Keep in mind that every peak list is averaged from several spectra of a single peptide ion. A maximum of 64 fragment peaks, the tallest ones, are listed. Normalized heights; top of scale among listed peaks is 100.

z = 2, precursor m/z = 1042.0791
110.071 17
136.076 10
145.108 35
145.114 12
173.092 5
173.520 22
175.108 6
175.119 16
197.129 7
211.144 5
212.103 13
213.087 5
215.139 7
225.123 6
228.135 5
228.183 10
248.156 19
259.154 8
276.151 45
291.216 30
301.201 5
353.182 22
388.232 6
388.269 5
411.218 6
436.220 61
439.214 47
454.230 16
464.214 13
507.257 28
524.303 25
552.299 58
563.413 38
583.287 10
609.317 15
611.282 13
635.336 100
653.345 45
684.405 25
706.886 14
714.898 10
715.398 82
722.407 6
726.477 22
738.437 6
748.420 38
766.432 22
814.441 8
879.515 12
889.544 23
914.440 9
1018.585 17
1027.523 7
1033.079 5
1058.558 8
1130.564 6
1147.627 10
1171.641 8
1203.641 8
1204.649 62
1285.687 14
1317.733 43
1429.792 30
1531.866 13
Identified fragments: 291.216 y1+, 563.413 y2+, 726.477 y3+, 889.544 y4+, 1018.585 y5+, 1147.627 y6+, 1204.649 y7+, 1317.733 y8+, 1531.866 y10+, 276.151 b1+, 439.214 b2+, 552.299 b3+, 653.345 b4+, 766.432 b5+, 879.515 b6+, 635.336 b4-H2O+, 748.420 b5-H2O+, 248.156 a1+, 411.218 a2+, 524.303 a3+, 738.437 a5+, 1033.079 precursor-H2O++, 197.129 LT-H2O internal, 215.139 LT internal, 136.076 Y immonium, 145.108 tag ion
Best candidate: [+144.1021]-MYLTILGEEYYK[+144.1021]K[+144.1021], 99%
Modifications: an iTRAQ 4-plex tag on the N-terminus, an iTRAQ 4-plex tag on K12 and an iTRAQ 4-plex tag on K13
Elemental formula: C90[13C]9H155N18[15N]3O25S
Monoisotopic mass: 2082.1437 Da
Share of listed intensity explained: 57%
Cleavages seen: 12 of 12
From protein: Aminopeptidase N (M1AAP, O96935)
Organism: Plasmodium falciparum

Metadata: The analysed material came from Plasmodium falciparum. Peptides were fragmented with HCD.